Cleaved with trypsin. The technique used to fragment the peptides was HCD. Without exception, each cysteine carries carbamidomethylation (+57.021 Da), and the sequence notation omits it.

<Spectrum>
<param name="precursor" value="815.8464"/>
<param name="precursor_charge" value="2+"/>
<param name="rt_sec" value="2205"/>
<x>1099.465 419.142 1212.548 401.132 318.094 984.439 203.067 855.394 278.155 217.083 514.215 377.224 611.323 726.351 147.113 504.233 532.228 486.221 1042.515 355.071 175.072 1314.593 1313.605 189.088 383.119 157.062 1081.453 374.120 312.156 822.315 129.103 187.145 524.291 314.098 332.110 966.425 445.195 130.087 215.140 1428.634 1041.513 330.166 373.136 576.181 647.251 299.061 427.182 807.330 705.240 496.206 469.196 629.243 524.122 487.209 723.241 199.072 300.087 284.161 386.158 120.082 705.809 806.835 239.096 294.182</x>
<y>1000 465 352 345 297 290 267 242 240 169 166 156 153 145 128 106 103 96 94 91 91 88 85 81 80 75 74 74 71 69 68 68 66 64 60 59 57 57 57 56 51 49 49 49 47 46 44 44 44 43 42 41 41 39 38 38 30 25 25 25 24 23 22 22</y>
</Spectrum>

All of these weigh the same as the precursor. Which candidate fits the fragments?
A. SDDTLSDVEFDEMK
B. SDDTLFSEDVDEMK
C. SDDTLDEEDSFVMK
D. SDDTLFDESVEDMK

C, that is, SDDTLDEEDSFVMK. How many b and y ions match? 10 for A, 10 for B, 17 for C and 10 for D.

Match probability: 99%
Identified fragments: 120.082 -> imm(F); 129.103 -> y1-H2O; 130.087 -> y1-NH3; 147.113 -> y1; 175.072 -> a2; 187.145 -> internal TL-CO; 189.088 -> internal DT-CO; 199.072 -> internal DT-H2O; 203.067 -> b2; 215.140 -> internal TL; 217.083 -> internal DT; 278.155 -> y2; 300.087 -> b3-H2O; 312.156 -> internal DTL-H2O; 314.098 -> internal DDT-H2O; 318.094 -> b3; 330.166 -> internal DTL; 332.110 -> internal DDT; 374.120 -> internal DEE; 377.224 -> y3; 401.132 -> b4-H2O; 419.142 -> b4; 445.195 -> internal DDTL; 487.209 -> internal LDEE; 504.233 -> a5; 514.215 -> b5-H2O; 524.291 -> y4; 532.228 -> b5; 611.323 -> y5; 629.243 -> b6-H2O; 647.251 -> b6; 705.809 -> y12-H2O++; 726.351 -> y6; 806.835 -> p-H2O++; 807.330 -> p-NH3++; 855.394 -> y7; 966.425 -> y8-H2O; 984.439 -> y8; 1081.453 -> y9-H2O; 1099.465 -> y9; 1212.548 -> y10; 1313.605 -> y11; 1428.634 -> y12